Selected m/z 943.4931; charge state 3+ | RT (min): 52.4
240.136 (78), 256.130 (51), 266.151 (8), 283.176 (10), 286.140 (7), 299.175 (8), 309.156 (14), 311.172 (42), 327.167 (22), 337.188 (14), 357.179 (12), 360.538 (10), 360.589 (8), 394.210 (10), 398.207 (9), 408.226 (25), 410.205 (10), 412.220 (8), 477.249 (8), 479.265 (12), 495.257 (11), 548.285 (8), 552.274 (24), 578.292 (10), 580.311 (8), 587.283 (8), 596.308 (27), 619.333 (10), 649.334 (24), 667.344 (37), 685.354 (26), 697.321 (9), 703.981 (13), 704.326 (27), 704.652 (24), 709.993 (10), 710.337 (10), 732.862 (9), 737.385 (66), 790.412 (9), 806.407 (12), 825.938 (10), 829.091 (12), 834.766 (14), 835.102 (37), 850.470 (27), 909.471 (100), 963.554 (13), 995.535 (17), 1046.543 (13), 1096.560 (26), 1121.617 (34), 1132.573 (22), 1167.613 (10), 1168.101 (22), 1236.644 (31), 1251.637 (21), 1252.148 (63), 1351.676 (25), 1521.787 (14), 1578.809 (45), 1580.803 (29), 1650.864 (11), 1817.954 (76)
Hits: {"SAPAPAAATTTAPAAGGLDDGTLLGKEFEK": "90%"}
Chemical formula: C123H198N32O44 | Calculated monoisotopic mass: 2827.4240 Da | Precursor error: +11.8 ppm | Bond coverage: 14 of 29 | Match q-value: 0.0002 | Measured neutral mass: 2827.457 Da | Residues whose order the peaks leave open: S1-P3, P5-A6, T9-A12, P13-A15, G17-L18, G21-T22, G25-K26, E27-K30
Assigned peaks:
y18++: 909.47
APA internal: 240.14
y18: 1817.95
y6: 737.39
b3: 256.13
y15: 1578.81
APAA internal: 311.17
y12-H2O++: 667.34
y10: 1121.62
y11: 1236.64
y7: 850.47
y22++: 1096.56
y12: 1351.68
PAPAA internal: 408.23
y4: 552.27
b4: 327.17
y26++: 1251.64
y14: 1521.79
b4-H2O: 309.16
APAP internal: 337.19
y8: 963.55
PAPAAA internal: 479.27
b6: 495.26
PAAAT internal: 412.22
b6-H2O: 477.25
PAP internal: 266.15
a4: 299.18
b7-H2O: 548.29
GLD internal: 286.14

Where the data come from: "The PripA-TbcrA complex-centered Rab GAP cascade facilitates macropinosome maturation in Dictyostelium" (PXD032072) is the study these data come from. This one is from Dictyostelium discoideum. The study identifies the PripA-TbcrA complex acting as a Rab GAP cascade during macropinosome maturation in Dictyostelium. Proteins bound to PripA-GFP were pulled down with anti-GFP beads, separated by SDS-PAGE, and each lane was cut into three slices for LC-MS/MS. Cleavage enzyme: trypsin. Instrument = Q Exactive; fragmentation = HCD.